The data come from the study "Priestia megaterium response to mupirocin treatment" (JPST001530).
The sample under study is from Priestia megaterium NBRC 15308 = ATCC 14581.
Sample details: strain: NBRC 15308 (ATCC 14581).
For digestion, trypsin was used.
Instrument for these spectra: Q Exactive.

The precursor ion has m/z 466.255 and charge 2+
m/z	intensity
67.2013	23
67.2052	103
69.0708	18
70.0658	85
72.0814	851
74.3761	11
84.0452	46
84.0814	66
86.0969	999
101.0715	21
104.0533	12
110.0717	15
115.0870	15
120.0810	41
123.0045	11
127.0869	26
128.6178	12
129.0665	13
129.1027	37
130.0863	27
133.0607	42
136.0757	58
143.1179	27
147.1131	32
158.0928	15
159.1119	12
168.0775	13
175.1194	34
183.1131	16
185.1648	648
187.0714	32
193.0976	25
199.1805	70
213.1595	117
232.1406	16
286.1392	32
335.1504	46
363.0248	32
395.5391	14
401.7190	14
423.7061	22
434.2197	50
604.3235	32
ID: VLDGLVCGR
Probability: 0.99
Formula: C39H70N12O12S; Monoisotopic mass: 930.4957 Da; Intensity explained: 74%; Backbone bonds with an ion: 6 of 8; Species: Priestia megaterium; Precursor neutral mass: 930.495 Da
Annotation:
- y1, 175.1194
- y2, 232.1406
- y3, 335.1504
- y4, 434.2197
- y6, 604.3235
- b2, 213.1595
- y1-NH3, 158.0928
- a2, 185.1648
- int. LDG, 286.1392
- imm. V, 72.0814
- imm. L/I, 86.0969